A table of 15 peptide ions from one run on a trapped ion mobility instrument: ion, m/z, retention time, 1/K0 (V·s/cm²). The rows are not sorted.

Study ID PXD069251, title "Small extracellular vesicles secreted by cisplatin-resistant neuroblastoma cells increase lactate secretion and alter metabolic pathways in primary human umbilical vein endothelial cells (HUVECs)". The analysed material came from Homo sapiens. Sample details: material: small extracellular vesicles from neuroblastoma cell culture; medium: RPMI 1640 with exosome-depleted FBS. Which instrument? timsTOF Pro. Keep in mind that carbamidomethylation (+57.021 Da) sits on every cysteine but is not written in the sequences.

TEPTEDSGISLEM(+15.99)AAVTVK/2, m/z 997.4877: 33.6 min, 1/K0 1.119
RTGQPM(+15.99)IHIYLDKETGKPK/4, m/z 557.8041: 15.8 min, 1/K0 0.831
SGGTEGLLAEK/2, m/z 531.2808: 17.9 min, 1/K0 0.834
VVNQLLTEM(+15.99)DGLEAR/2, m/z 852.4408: 31.2 min, 1/K0 1.066
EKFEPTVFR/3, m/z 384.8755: 22.3 min, 1/K0 0.751
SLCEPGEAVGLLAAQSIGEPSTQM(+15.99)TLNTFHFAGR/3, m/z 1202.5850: 49.5 min, 1/K0 1.117
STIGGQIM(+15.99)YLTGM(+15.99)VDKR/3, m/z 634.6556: 33.9 min, 1/K0 0.893
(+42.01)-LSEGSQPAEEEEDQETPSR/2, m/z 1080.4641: 19.0 min, 1/K0 1.133
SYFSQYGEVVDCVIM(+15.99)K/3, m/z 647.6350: 44.4 min, 1/K0 0.888
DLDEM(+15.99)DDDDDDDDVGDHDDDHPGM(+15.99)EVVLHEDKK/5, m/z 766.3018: 19.5 min, 1/K0 0.939
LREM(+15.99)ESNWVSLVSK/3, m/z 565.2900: 30.2 min, 1/K0 0.791
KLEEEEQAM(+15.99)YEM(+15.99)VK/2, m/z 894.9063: 15.5 min, 1/K0 1.085
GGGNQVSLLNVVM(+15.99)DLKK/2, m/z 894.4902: 41.3 min, 1/K0 1.184
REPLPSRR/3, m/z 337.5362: 8.8 min, 1/K0 0.671
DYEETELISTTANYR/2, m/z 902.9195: 34.5 min, 1/K0 1.079